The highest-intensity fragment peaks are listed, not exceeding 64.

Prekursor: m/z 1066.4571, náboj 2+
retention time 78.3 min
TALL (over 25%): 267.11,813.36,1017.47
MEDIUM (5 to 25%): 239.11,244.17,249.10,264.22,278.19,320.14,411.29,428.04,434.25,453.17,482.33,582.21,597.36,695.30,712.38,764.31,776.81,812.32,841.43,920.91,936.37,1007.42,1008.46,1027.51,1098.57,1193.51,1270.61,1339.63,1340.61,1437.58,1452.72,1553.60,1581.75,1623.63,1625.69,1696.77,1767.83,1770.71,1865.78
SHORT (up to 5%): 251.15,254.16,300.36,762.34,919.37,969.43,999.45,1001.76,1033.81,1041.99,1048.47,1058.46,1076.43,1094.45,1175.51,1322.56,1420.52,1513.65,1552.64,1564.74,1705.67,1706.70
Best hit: HEADELS[+79.9663]GDASVEDDAFIK[+4.0251]
Assignment confidence: very strong, 99%
Elemental formula: C86H127[2H]4N22O39P
Share of listed intensity explained: 70%
From protein: SAFB-like transcription modulator (SLTM, Q9NWH9)
Protein positions: 87-105
Taxon: Homo sapiens
Order taken from the database: H1-E2, A3-D4, G8-D9, S11-V12, I18-K19
Explained peaks: 1017.47: parent-H3PO4^2, 267.11: b2, 1767.83: y17-H3PO4, 1098.57: y10, 453.17: b4, 695.30: b6, 582.21: b5, 1027.51: y9, 264.22: y2, 936.37: b9-H3PO4, 239.11: a2, 1452.72: y14-H3PO4, 482.33: y4, 841.43: y7, 776.81: b15-H3PO4^2, 764.31: b7-H3PO4, 1270.61: y12, 1770.71: b17-H3PO4, 1339.63: y13-H3PO4, 320.14: b3-H2O, 597.36: y5, 411.29: y3, 1193.51: b12-H3PO4, 812.32: b16-H3PO4^2, 1623.63: b16-H3PO4, 712.38: y6, 1581.75: y15-H3PO4, 1437.58: y13, 1007.42: b10-H3PO4, 1696.77: y16-H3PO4, 249.10: b2-H2O, 1865.78: y17, 1322.56: b13-H3PO4, 1420.52: b13, 1094.45: b11-H3PO4

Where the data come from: Source organism: Homo sapiens. The sample: strain: Jurkat (CD22BBz CAR clone) co-incubated with NALM6; material: cells; time: 15 min co-incubation; extract: phosphopeptides (TiO2 and Fe-NTA enrichment); fraction: high pH fraction 6. Proteins were subjected to digestion with trypsin. The measurements used Q Exactive HF-X as the mass spectrometer and HCD for fragmentation.